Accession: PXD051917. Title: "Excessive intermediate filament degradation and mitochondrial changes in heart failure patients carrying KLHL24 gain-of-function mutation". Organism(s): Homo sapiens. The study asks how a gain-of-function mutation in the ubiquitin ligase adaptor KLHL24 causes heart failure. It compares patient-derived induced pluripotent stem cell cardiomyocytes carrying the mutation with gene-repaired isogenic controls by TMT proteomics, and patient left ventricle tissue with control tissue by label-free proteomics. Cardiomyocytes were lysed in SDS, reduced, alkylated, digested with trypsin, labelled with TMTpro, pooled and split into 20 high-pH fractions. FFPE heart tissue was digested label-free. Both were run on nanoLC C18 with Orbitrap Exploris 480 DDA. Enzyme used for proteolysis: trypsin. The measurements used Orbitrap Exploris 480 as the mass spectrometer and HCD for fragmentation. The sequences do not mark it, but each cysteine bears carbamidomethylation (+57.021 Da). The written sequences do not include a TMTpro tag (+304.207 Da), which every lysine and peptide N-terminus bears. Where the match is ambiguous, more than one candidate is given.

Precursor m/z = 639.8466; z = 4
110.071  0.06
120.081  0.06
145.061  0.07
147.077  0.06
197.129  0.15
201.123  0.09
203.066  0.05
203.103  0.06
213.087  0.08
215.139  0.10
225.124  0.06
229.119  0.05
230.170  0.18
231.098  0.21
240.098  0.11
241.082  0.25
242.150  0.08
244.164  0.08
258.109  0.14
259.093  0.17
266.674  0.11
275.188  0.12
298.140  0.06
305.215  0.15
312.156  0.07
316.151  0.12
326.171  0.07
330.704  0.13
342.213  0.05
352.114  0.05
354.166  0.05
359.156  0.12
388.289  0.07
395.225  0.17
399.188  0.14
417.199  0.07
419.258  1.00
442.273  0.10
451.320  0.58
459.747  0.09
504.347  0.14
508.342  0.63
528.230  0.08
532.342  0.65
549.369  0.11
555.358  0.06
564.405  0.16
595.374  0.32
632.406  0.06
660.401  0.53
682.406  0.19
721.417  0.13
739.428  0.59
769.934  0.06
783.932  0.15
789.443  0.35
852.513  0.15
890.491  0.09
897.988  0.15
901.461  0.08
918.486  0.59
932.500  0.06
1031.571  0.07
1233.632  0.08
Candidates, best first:
  NLQEEISDLTEQLGSSGK (0.99)
Monoisotopic mass: 2555.3576 Da; Intensity explained: 77%; Bonds covered: 13 of 17; From protein: Myosin-7 (MYH7, P12883); Residues: 1504-1521; Species: Homo sapiens; Neutral mass: 2555.357 Da; Order not shown by the fragments: S7-D8, L9-Q12
Assigned peaks: 145.06: internal-GS, 197.13: internal-LT-H2O, 201.12: internal-IS, 203.07: internal-SD, 203.10: internal-TE-CO, 213.09: internal-TE-H2O, 215.14: internal-LT, 229.12: internal-DL, 231.10: internal-TE, 240.10: internal-QE-H2O, 241.08: internal-EE-H2O, 242.15: internal-LQ, 258.11: internal-QE, 259.09: internal-EE, 298.14: internal-ISD-H2O, 305.22: cleaved tag, 316.15: internal-ISD, 359.16: internal-TEQ, 417.20: internal-SDLT, 419.26: b1, 451.32: y1, 504.35: a2, 508.34: y2, 532.34: b2, 595.37: y3, 632.41: a3, 660.40: b3, 682.41: y4, 721.42: y5-H2O, 739.43: y5, 789.44: b4, 852.51: y6, 890.49: a5, 901.46: b5-NH3, 918.49: b5, 1031.57: b6, 1233.63: b8